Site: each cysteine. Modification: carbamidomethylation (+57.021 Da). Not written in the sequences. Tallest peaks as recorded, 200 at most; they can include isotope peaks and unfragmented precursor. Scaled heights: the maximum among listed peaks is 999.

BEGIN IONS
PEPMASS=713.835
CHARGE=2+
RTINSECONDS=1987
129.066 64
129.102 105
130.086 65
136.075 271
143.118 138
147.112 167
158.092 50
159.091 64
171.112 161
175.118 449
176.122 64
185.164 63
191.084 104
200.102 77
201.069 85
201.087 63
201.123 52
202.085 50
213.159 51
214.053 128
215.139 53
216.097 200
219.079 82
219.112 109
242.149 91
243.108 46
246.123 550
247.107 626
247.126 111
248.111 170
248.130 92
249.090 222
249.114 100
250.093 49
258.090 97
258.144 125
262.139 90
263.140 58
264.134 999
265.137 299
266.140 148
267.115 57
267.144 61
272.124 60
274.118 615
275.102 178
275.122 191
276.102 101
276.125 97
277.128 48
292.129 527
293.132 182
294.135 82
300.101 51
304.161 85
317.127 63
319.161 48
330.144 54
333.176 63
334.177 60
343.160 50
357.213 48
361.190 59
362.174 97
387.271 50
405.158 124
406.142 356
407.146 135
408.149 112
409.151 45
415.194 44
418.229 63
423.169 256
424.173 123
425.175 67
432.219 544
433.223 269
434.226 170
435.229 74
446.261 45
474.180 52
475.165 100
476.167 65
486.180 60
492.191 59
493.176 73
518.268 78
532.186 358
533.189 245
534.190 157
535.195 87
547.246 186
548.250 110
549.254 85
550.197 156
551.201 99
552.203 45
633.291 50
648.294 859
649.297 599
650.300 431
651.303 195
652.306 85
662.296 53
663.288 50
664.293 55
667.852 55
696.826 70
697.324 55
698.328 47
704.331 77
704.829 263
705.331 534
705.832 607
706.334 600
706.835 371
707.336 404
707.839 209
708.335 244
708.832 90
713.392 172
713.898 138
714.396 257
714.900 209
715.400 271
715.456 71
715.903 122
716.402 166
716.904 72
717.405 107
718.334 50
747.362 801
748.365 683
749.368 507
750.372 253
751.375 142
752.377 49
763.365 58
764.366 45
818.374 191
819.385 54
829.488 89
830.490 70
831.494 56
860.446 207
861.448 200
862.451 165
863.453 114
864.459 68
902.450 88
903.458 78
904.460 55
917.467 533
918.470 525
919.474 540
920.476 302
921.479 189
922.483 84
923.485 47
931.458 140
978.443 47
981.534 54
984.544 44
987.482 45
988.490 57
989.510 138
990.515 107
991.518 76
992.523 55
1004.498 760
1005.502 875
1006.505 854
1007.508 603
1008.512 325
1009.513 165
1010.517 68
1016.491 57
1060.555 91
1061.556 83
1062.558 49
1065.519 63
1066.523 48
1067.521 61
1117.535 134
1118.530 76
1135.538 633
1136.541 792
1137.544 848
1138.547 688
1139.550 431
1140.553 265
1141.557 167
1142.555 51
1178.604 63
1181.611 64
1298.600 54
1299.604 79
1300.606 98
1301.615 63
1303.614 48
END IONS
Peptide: QYMSGLVTDQER
Confidence: secure
Modifications: none
Calculated mass: 1425.6558 Da
Bonds covered: 11 of 11
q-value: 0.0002
Neutral mass: 1425.655 Da
Order not fixed by the main ion series: none
Assignments: 264.134 is a2 | 1005.502 is y9 isotope | 648.294 is y5 | 1006.505 is y9 2nd isotope | 1137.544 is y10 2nd isotope | 747.362 is y6 | 1136.541 is y10 isotope | 1004.498 is y9 | 1138.547 is y10 3rd isotope | 748.365 is y6 isotope | 1135.538 is y10 | 274.118 is b2-H2O | 1007.508 is y9 3rd isotope | 649.297 is y5 isotope | 432.219 is y3 | 919.474 is y8 2nd isotope | 917.467 is y8 | 292.129 is b2 | 918.470 is y8 isotope | 749.368 is y6 2nd isotope | 175.118 is y1 | 650.300 is y5 2nd isotope | 406.142 is b3-NH3 | 920.476 is y8 3rd isotope | 265.137 is a2 isotope | 136.075 is imm. Y | 433.223 is y3 isotope | 704.829 is p-H2O++ | 423.169 is b3 | 750.372 is y6 3rd isotope | 860.446 is y7 | 861.448 is y7 isotope | 651.303 is y5 3rd isotope | 275.122 is b2-H2O isotope | 547.246 is y4 | 293.132 is b2 isotope | 275.102 is b2-NH3 | 862.451 is y7 2nd isotope | 171.112 is internal-GL | 550.197 is b5-NH3 | 143.118 is internal-GL-CO | 407.146 is b3-NH3 isotope | 1117.535 is y10-H2O | 258.144 is internal-SGL | 405.158 is b3-H2O | 424.173 is b3 isotope | 863.453 is y7 3rd isotope | 548.250 is y4 isotope | 191.084 is internal-MS-CO | 276.102 is internal-MSG | 551.201 is b5-NH3 isotope | 1300.606 is y11 2nd isotope | 258.090 is internal-MSG-H2O | 201.069 is internal-MS-H2O | 304.161 is y2 | 294.135 is b2 2nd isotope | 219.079 is internal-MS | 1299.604 is y11 isotope | 1118.530 is y10-H2O isotope | 493.176 is b4-NH3 | 425.175 is b3 2nd isotope | 176.122 is y1 isotope | 185.164 is internal-LV-CO | 1301.615 is y11 3rd isotope | 492.191 is b4-H2O | 1298.600 is y11 | 662.296 is b6-H2O | 201.123 is internal-VT | 474.180 is internal-TDQE | 213.159 is internal-LV | 158.092 is y1-NH3 | 357.213 is internal-SGLV | 552.203 is b5-NH3 2nd isotope | 415.194 is y3-NH3

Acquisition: Digest: trypsin. Spectra were recorded on Orbitrap Fusion using HCD fragmentation.